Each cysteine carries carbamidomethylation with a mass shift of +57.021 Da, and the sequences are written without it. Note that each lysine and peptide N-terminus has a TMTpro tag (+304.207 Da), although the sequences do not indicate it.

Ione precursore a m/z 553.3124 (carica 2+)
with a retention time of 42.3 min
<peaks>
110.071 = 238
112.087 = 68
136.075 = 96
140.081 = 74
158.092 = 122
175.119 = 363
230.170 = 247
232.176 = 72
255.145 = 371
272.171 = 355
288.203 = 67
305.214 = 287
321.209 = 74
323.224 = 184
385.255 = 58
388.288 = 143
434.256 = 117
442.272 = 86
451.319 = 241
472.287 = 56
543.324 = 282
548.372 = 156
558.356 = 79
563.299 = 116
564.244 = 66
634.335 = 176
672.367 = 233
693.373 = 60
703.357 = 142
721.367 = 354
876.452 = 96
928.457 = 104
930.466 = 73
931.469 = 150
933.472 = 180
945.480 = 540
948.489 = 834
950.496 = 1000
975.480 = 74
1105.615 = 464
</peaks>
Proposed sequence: EEASIPR, very strong
Molecular formula: C41[13C]7H81N11[15N]2O16; Calculated monoisotopic mass: 1104.6100 Da; Backbone bonds with an ion: 6 of 6; Protein match: Myomegalin (Pde4dip, Q80YT7); Position in protein: 735-741; Taxon: Mus musculus; Measured neutral mass: 1104.610 Da; Order not shown by the fragments: none
Fragment annotation:
112.09 imm(R-NH3)
158.09 y1-NH3
175.12 y1
255.15 y2-NH3
272.17 y2
305.21 cleaved tag
385.26 y3
434.26 b1
472.29 y4
543.32 y5
563.30 b2
634.34 b3
672.37 y6
693.37 a4
703.36 b4-H2O
721.37 b4
1105.62 p

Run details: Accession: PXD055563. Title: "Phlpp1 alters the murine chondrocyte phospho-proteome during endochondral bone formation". Sample from Mus musculus. Experimental condition: material: chondrocytes; extract: total protein (unenriched); fraction: 10. Enzymatic digestion was performed using trypsin. These spectra were measured on Orbitrap Fusion Lumos.